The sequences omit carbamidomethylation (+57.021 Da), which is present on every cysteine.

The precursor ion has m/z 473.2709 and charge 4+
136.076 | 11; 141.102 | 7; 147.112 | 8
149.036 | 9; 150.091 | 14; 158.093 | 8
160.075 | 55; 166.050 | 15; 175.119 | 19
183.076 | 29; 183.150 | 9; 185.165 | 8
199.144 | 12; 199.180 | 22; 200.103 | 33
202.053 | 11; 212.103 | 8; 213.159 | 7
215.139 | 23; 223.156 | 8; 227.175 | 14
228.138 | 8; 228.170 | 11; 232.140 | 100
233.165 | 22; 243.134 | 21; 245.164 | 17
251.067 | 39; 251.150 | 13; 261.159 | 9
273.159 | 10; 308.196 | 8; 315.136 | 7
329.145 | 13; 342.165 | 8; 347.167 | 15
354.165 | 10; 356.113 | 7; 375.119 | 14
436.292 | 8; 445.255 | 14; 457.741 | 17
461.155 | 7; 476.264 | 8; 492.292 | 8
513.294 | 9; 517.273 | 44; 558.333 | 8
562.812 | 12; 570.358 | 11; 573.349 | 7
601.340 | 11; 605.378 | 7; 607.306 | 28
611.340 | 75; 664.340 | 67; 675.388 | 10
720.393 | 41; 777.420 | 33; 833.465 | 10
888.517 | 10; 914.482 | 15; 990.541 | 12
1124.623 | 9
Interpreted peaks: y1 +R at 175.12, y2 +G at 232.14, y3 +D at 347.17, y5 +GI at 517.27, y6 +F at 664.34, y7 +L at 777.42, y8 +H at 914.48, y8 2+ at 457.74, y10 +PI at 1124.62, y10 2+ at 562.81, y11 2+ +P at 611.34, y12 2+ +K at 675.39, b2 +AQ at 200.10, b3 +E at 329.15, y1-NH3 at 158.09, b2-NH3 at 183.08, internal LV-CO at 185.17, internal LV at 213.16, internal EL-CO at 215.14, internal IH-CO at 223.16, internal VK at 228.17, internal LF-CO at 233.17, internal EL at 243.13, internal IH at 251.15, internal LF at 261.16, internal PPI at 308.20, internal KPPI at 436.29, internal PPIH at 445.26
First choice: AQELVKPPIHLFGIDGR, very strong, 99%
PTMs: none; Molecular formula: C87H140N24O23; Share of listed intensity explained: 57%; Backbone bonds with an ion: 12 of 16; Order not shown by the fragments: A1-Q2, L4-V5, P8-I9, G13-I14

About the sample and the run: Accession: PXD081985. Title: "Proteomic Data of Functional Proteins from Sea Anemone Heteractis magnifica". Sample conditions: organism: Heteractis magnifica; material: tentacle tissue. Digested with trypsin. Precursors were fragmented using HCD; instrument: Q Exactive.